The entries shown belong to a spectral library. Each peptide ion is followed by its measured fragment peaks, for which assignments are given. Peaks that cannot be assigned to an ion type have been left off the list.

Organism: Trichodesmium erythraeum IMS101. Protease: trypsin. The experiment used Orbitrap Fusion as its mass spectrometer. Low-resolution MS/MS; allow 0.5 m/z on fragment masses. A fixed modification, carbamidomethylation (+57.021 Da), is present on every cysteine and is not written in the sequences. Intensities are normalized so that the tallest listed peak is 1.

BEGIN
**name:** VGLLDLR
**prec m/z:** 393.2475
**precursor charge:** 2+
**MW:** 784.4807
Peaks
129.12=0.092 a2
175.08=0.205 y1
271.11=0.062 y2-NH3
288.15=1.000 y2
386.14=0.068 y3-NH3
403.18=0.152 y3
404.30=0.031 y3 iso1
516.15=0.164 y4
517.10=0.051 y4 iso1
629.27=0.080 y5
686.37=0.431 y6
END
Confidence in the match: 0.99

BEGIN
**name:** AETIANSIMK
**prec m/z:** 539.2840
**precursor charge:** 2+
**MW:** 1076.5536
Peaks
147.02=0.215 y1
173.04=0.536 a2
201.04=0.444 b2
278.07=0.243 y2
284.06=0.514 b3-H2O
373.14=0.143 y3-H2O
478.23=0.191 y4
582.24=0.148 b6-H2O
592.23=0.202 y5
663.27=1.000 y6
664.23=0.185 y6 iso1
776.35=0.323 y7
877.40=0.512 y8
END
Confidence in the match: 0.99